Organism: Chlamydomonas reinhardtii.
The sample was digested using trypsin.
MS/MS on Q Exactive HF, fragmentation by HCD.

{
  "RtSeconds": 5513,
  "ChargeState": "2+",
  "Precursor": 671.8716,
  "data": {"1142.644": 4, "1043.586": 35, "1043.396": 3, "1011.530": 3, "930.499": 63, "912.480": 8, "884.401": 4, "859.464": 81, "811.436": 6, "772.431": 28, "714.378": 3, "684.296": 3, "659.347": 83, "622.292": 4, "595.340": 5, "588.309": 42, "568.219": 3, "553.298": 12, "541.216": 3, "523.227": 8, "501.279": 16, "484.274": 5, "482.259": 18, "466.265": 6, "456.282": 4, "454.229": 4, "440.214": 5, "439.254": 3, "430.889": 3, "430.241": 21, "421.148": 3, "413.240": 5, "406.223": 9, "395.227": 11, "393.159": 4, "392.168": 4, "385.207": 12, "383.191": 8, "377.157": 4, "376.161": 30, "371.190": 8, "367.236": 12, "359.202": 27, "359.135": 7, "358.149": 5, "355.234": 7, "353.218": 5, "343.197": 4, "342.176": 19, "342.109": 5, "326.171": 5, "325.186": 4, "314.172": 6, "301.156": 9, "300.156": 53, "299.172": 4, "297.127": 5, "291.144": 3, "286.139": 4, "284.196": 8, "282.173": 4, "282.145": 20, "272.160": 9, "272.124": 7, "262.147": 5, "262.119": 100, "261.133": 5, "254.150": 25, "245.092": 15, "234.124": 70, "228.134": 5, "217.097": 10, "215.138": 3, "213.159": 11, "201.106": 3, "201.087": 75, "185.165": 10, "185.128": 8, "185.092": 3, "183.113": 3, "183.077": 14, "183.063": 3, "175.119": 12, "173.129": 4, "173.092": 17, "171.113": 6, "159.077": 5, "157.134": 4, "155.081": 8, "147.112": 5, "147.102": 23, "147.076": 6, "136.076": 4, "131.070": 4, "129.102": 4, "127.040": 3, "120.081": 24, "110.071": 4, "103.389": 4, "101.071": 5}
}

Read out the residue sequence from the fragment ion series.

For the precursor at m/z 671.8716 in charge state 2+, the neutral mass is 1341.729 Da.

The y series is read from the C-terminus and starts from water plus a proton (19.018):
y1 175.119: +156.101 = R
y3 359.202: +184.083 = perhaps P + S (order unknown)
y4 430.241: +71.039 = A
y5 501.279: +71.038 = A
y6 588.309: +87.030 = S
y7 659.347: +71.038 = A
y8 772.431: +113.084 = L/I
y9 859.464: +87.033 = S
y10 930.499: +71.035 = A
y11 1043.586: +113.087 = L/I
y12 1142.644: +99.058 = V
What is left from the last y ion to MH+: 200.09 = perhaps A + E (order unknown)

b series, reading in from the N-terminus, initial value a proton (1.007):
b2 201.087: +200.080 = perhaps A + E (order unknown)
b3 300.156: +99.069 = V
b4 413.240: +113.084 = L/I
b5 484.274: +71.034 = A

From these steps alone: [gap 200.080]VLASLASAA[gap 184.083]R. Each L may be isoleucine.

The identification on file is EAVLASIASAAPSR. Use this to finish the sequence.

200.080 Da is EA, whose residues add up to 200.080.
184.083 Da is PS, whose residues add up to 184.085.
Its calculated mass is 1341.725 Da, and the precursor gives 1341.729.

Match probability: 0.99
Fragment assignments: 175.119 y(1) +R; 359.202 y(3) +PS; 430.241 y(4) +A; 501.279 y(5) +A; 588.309 y(6) +S; 659.347 y(7) +A; 772.431 y(8) +I; 859.464 y(9) +S; 930.499 y(10) +A; 1043.586 y(11) +L; 1142.644 y(12) +V; 201.087 b(2) +EA; 300.156 b(3) +V; 413.240 b(4) +L; 484.274 b(5) +A; 342.176 y(3)-NH3; 183.077 b(2)-H2O; 282.145 b(3)-H2O; 395.227 b(4)-H2O; 466.265 b(5)-H2O; 553.298 b(6)-H2O; 173.092 a(2); 272.160 a(3); 456.282 a(5); 157.134 internal LA-CO; 159.077 internal AS; 171.113 internal AV; 185.092 internal PS; 185.128 internal LA; 185.165 internal VL-CO; 213.159 internal VL; 284.196 internal AVL; 343.197 internal ASIA; 355.234 internal AVLA